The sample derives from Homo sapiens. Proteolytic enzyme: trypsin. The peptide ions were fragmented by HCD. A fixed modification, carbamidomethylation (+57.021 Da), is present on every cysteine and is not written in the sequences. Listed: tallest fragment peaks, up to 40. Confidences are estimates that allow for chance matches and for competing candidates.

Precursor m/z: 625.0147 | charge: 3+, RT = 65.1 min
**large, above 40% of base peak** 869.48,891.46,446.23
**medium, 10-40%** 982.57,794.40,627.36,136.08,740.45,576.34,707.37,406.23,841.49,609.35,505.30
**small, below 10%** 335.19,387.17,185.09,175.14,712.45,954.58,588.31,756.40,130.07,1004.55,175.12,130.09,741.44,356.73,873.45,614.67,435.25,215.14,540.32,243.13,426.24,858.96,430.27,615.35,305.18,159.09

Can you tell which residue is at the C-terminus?
Lysine, K.

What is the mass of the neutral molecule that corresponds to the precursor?
By the relation M = (m/z − 1.00728) × 3, M is 1872.022 Da.

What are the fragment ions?
y1-17 130.09, y3-18(2+) 159.09, int. PS 185.09, int. IE-28 215.14, int. IE 243.13, b6-18(2+) 305.18, y3 335.19, int. PSMA 387.17, y4 406.23, b8-18(2+) 426.24, b8(2+) 435.25, y9(2+) 446.23, y5 505.30, b5 540.32, y6 576.34, b6-18 609.35, b6 627.36, y7 707.37, b7 740.45, y8 794.40, a8 841.49, b8 869.48, y9-18 873.45, y9 891.46, a9 954.58, b9 982.57, y10 1004.55

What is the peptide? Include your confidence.
LARQASIELPSMAVASTK
Probability correct: 0.99
Competing matches: none

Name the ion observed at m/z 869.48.
The peak at m/z 869.48 is the ion b8, which here means the first 8 residues (LARQASIE), charge 1+.

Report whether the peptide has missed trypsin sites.
1 altogether: after R3.